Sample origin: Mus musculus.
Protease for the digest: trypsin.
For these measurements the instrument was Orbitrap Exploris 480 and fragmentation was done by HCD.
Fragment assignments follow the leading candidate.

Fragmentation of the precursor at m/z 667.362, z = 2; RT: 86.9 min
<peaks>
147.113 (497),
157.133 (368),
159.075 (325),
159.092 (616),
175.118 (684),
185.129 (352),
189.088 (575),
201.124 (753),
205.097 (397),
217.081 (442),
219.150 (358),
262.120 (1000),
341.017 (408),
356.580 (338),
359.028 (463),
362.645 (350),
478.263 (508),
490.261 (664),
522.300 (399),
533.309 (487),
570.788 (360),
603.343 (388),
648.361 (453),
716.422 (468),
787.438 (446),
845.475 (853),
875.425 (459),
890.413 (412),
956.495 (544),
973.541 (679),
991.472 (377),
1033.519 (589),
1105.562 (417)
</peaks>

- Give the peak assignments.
  y1 147.11; b2 205.10; b3 262.12; y8-H2O²⁺ 478.26; y4 490.26; y5 603.34; y6 716.42; y7 845.48; y8-NH3 956.50; y8 973.54

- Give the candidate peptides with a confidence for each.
  1. FGGVQELLSQQK [0.99]

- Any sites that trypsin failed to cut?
  Zero.

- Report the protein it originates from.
  ADP-ribose glycohydrolase OARD1 (Oard1, Q8R5F3), residues 52 to 63.

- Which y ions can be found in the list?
  y1, y4, y5, y6, y7 and y8.